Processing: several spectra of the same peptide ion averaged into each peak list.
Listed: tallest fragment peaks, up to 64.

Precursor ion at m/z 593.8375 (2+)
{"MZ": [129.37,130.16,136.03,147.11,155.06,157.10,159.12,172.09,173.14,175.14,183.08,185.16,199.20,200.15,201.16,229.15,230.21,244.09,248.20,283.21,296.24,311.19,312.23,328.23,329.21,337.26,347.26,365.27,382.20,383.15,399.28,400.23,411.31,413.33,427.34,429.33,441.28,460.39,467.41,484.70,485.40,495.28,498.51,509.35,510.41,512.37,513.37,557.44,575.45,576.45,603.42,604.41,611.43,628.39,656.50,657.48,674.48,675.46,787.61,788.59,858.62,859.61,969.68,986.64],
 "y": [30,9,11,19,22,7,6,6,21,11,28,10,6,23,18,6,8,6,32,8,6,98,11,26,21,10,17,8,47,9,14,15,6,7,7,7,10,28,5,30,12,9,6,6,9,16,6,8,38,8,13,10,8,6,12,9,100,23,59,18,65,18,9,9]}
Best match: EAQAIVDLVTK
Probability: 99%
Next best: none found
Modifications: none | Monoisotopic mass: 1185.6605 Da | Cleavages seen: 9 of 10
Marked peaks: y1 at 147.11, a2 at 173.14, b2-H2O at 183.08, b2 at 201.16, y2-H2O at 230.21, y2 at 248.20, b3-H2O at 311.19, b3 at 329.21, y3 at 347.26, b4-H2O at 382.20, b4 at 400.23, y4 at 460.39, b5-H2O at 495.28, b5 at 513.37, y5-H2O at 557.44, y5 at 575.45, y5 M+1 at 576.45, y6-H2O at 656.50, y6 at 674.48, y6 M+1 at 675.46, y7 at 787.61, y7 M+1 at 788.59, y8 at 858.62, y8 M+1 at 859.61, y9 at 986.64

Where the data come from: In terms of species, the sample is from Zea mays. Fragmentation technique: HCD. Expect fragment mass errors of up to 0.5 m/z.